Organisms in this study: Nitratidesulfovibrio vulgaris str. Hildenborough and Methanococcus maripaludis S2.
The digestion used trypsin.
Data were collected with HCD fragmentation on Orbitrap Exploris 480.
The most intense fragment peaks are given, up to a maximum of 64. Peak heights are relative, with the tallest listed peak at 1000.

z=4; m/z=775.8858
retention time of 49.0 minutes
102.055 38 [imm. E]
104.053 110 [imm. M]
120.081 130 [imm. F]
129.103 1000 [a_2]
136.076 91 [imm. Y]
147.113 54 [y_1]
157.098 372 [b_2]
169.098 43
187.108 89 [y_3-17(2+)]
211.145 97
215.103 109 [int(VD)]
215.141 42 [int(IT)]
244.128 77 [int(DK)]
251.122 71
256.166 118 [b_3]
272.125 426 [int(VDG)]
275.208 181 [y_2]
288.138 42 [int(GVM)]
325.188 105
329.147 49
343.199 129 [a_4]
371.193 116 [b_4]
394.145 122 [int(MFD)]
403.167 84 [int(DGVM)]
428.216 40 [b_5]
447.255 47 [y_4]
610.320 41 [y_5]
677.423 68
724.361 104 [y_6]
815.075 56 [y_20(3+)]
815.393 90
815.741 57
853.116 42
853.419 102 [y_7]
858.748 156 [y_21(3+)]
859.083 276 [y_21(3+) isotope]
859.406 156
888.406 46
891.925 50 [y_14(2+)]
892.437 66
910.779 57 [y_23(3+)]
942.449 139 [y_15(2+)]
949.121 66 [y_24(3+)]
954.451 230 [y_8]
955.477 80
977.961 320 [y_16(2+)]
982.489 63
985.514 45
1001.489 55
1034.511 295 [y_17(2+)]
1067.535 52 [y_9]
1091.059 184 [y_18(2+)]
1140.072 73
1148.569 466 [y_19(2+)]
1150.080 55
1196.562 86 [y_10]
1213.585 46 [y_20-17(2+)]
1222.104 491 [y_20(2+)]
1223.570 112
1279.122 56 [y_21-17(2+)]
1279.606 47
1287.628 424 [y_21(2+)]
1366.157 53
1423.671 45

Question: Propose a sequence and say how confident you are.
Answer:
1. GVVDGVMFDLLATREWDEITENYGDKK	very high

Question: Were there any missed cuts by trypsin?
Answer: The missed-cleavage count is 2, with no cut after R14 and K26.

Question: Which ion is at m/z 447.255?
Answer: The peak at m/z 447.255 comes from y_4, that is, the last 4 residues (GDKK), charge 1+.

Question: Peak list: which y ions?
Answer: y1, y2, y4, y5, y6, y7, y8, y9, y10, y14, y15, y16, y17, y18, y19, y20, y21, y23 and y24.

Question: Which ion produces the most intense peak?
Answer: Peak m/z 129.103 -> a_2: the first 2 residues (GV), charge 1+, minus CO.